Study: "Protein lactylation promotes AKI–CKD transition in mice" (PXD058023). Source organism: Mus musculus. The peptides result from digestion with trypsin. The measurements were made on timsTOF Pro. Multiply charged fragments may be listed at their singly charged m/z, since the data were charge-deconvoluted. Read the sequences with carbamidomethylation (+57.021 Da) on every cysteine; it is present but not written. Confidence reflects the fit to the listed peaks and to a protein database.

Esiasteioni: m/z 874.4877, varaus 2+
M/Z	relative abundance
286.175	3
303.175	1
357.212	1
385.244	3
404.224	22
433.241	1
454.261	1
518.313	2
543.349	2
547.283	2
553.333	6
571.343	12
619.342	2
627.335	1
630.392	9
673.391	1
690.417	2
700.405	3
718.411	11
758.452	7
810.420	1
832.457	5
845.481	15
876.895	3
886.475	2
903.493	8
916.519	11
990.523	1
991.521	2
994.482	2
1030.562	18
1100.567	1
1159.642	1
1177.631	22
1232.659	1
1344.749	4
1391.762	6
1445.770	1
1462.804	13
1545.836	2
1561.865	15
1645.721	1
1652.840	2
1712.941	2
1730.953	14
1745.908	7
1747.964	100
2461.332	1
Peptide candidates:
1) SVVAK[hydroxyisobutyryl]FNASQLITQR (90%)
Modified residues: hydroxyisobutyrylation on K5; Elemental formula: C77H130N22O24; Calculated mass: 1746.9628 Da; Mass error: -1.1 ppm; Intensity explained: 86%; Bonds covered: 11 of 14; Organism: Mus musculus; Observed mass: 1746.961 Da; Residues the ladder does not order: S1-V2, Q14-R15
Fragment assignments:
303.175: y2+
404.224: y3+
630.392: y5+
758.452: y6+
845.481: y7+
916.519: y8+
1030.562: y9+
1177.631: y10+
1391.762: y11+
1462.804: y12+
1561.865: y13+
286.175: b3+
357.212: b4+
571.343: b5+
718.411: b6+
832.457: b7+
903.493: b8+
990.523: b9+
1344.749: b12+
1445.770: y12-NH3+
553.333: b5-H2O+
700.405: b6-H2O+
1100.567: b10-H2O+
543.349: a5+
690.417: a6+
1747.964: precursor+
385.244: int(VAK[hydroxyisobutyryl])
433.241: int(AK[hydroxyisobutyryl]F)
547.283: int(AK[hydroxyisobutyryl]FN)